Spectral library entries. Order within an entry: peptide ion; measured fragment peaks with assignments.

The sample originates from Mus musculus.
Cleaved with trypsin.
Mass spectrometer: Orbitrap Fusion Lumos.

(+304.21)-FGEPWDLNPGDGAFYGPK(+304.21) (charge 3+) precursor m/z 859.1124
120.081 | 246 (imm(F)); 136.077 | 126 (imm(Y)); 159.093 | 65 (imm(W)); 171.729 | 66; 173.818 | 60; 181.622 | 67; 201.125 | 81; 230.171 | 162; 270.109 | 250 (int PGD); 270.862 | 70;
274.690 | 94 (y2^2+); 283.144 | 84; 305.218 | 104 (tag ion); 327.131 | 107 (int PGDG); 352.162 | 61; 370.175 | 138; 398.168 | 188 (int PGDGA); 399.168 | 311 (int PWD); 424.298 | 69 (a1); 451.323 | 258 (y1);
452.286 | 105 (b1); 509.309 | 79 (b2); 516.843 | 79; 548.378 | 490 (y2); 605.395 | 700 (y3); 610.357 | 143 (a3); 638.349 | 999 (b3); 713.405 | 95; 768.462 | 239 (y4); 915.522 | 135 (y5);
1036.518 | 383 (b6); 1149.595 | 96 (b7); 1263.657 | 193 (b8); 1264.622 | 106; 2369.105 | 87
Estimated confidence: 0.99

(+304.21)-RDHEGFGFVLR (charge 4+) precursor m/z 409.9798
101.072 | 34; 102.055 | 43 (imm(E)); 110.072 | 177 (imm(H)); 112.071 | 20; 115.087 | 32; 116.071 | 28; 120.081 | 999 (imm(F)); 156.114 | 31; 158.093 | 59 (y1-NH3); 168.829 | 24;
175.120 | 215 (y1); 177.104 | 75; 185.167 | 30 (int VL-CO); 194.141 | 22 (y3^2+); 198.065 | 19; 207.645 | 108; 213.162 | 24 (int VL); 220.239 | 25; 221.641 | 47; 225.252 | 19;
229.141 | 64; 242.153 | 20; 247.142 | 59; 252.684 | 37; 271.178 | 57 (y2-NH3); 272.156 | 29; 281.487 | 28 (b4^3+); 288.205 | 251 (y2); 288.677 | 79 (b2^2+); 300.495 | 52 (b5^3+);
305.217 | 41 (tag ion); 334.698 | 29; 343.208 | 49; 348.693 | 32 (b3-NH3^2+); 357.205 | 131 (b3^2+); 357.712 | 41; 387.273 | 239 (y3); 402.207 | 19; 407.731 | 29; 413.213 | 21 (b4-NH3^2+);
414.280 | 56; 421.728 | 71 (b4^2+); 436.239 | 42; 441.726 | 59 (b5-NH3^2+); 442.279 | 148; 450.239 | 180 (b5^2+); 509.776 | 114; 523.773 | 37 (b6^2+); 534.344 | 56 (y4); 535.327 | 29;
538.286 | 44; 544.350 | 52; 552.283 | 89 (b7^2+); 555.355 | 31; 559.311 | 30; 591.363 | 79 (y5); 612.318 | 36; 655.384 | 34; 673.413 | 25; 743.346 | 22;
744.345 | 22; 863.430 | 50; 920.437 | 23; 948.439 | 36
Estimated confidence: 0.99

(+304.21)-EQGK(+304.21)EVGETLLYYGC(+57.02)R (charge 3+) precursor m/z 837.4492
110.072 | 243; 114.052 | 87; 136.077 | 217 (imm(Y)); 174.154 | 109; 175.120 | 288 (y1); 214.006 | 93; 218.062 | 93 (int GC(+57.02)); 230.172 | 550; 233.182 | 131; 305.112 | 99;
305.216 | 259 (tag ion); 318.126 | 110 (y2-NH3); 388.293 | 162; 434.259 | 362 (b1); 451.324 | 222; 473.987 | 88; 538.354 | 215; 555.232 | 436 (y4); 562.318 | 214 (b2); 567.041 | 100;
576.840 | 156; 590.848 | 424 (b5^2+); 640.378 | 155 (b6^2+); 718.303 | 386 (y5); 719.296 | 110; 733.414 | 143 (b8^2+); 774.936 | 154 (b9-H2O^2+); 783.940 | 261 (b9^2+); 820.458 | 194; 831.398 | 106 (y6);
832.388 | 101; 840.481 | 281 (b10^2+); 944.478 | 179 (y7); 997.594 | 108; 1025.571 | 135; 1039.050 | 154 (y15^2+); 1045.513 | 480 (y8); 1136.638 | 103; 1141.114 | 120; 1169.103 | 130;
1169.599 | 310; 1175.600 | 226; 1177.609 | 330; 1178.113 | 999; 1231.575 | 606 (y10); 1330.667 | 297 (y11); 1459.692 | 252 (y12); 1557.897 | 112
Estimated confidence: 0.99

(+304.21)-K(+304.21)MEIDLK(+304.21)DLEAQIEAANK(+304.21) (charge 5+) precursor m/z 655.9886
101.071 | 117 (imm(Q)); 102.055 | 120 (imm(E)); 105.372 | 37; 109.458 | 37; 115.087 | 41; 120.081 | 113; 183.908 | 43; 200.101 | 42; 201.087 | 42 (int EA); 215.140 | 41 (int EI-CO);
229.084 | 103; 229.120 | 57 (int ID); 230.172 | 82; 240.960 | 42; 243.136 | 78 (int EI); 283.187 | 44 (y2^2+); 305.216 | 177 (tag ion); 388.289 | 180; 451.323 | 278 (y1); 499.301 | 220 (b3^2+);
548.337 | 107 (y2-NH3); 565.363 | 388 (y2); 581.711 | 49; 591.038 | 260 (b7^3+); 613.358 | 360 (b5^2+); 629.048 | 175; 629.381 | 999 (b8^3+); 636.398 | 207 (y3); 661.414 | 68; 667.079 | 225 (b9^3+);
669.902 | 62 (b6^2+); 677.381 | 84; 700.767 | 65; 707.441 | 199 (y4); 709.756 | 63; 710.092 | 446 (b10^3+); 722.383 | 90; 724.454 | 47; 733.452 | 49; 733.768 | 214 (b11^3+);
739.450 | 84; 767.127 | 140; 776.123 | 54; 776.453 | 298 (b12^3+); 836.490 | 122 (y5); 865.514 | 90; 869.454 | 97; 940.493 | 56; 987.079 | 59; 987.578 | 91;
1022.601 | 61; 1031.625 | 50; 1086.137 | 63; 1186.571 | 43; 2071.563 | 54; 3225.917 | 44
Estimated confidence: 0.99

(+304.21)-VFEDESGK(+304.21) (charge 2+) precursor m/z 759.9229
102.055 | 96 (imm(E)); 110.072 | 195; 112.087 | 81; 115.087 | 114; 120.081 | 206 (imm(F)); 141.103 | 117; 169.098 | 200; 173.150 | 97; 175.119 | 262; 200.104 | 81;
226.119 | 332; 227.104 | 84; 230.172 | 561; 233.182 | 90; 240.100 | 100; 240.135 | 269; 258.109 | 90; 279.146 | 72; 297.158 | 165; 298.142 | 74;
305.216 | 561 (tag ion); 311.175 | 113; 321.204 | 128; 323.230 | 83; 348.258 | 95; 356.721 | 163; 376.252 | 275; 376.296 | 174; 388.293 | 98; 390.303 | 151;
392.240 | 124; 404.285 | 469 (b1); 418.302 | 260; 451.323 | 285 (y1); 505.332 | 124; 508.345 | 180 (y2); 544.344 | 420; 551.355 | 134 (b2); 595.377 | 222 (y3); 614.368 | 113;
655.875 | 75; 680.393 | 115 (b3); 712.434 | 300; 717.419 | 155; 724.422 | 193 (y4); 783.474 | 504; 795.420 | 267 (b4); 802.444 | 999; 802.618 | 75; 839.445 | 142 (y5);
905.507 | 124; 917.477 | 170; 924.475 | 143 (b5); 968.489 | 103 (y6); 1014.525 | 117; 1115.559 | 156 (y7); 1214.631 | 83; 1289.685 | 93; 1344.704 | 88; 1345.715 | 176;
1357.718 | 246; 1358.741 | 79; 1362.728 | 527; 1363.727 | 823
Estimated confidence: 0.99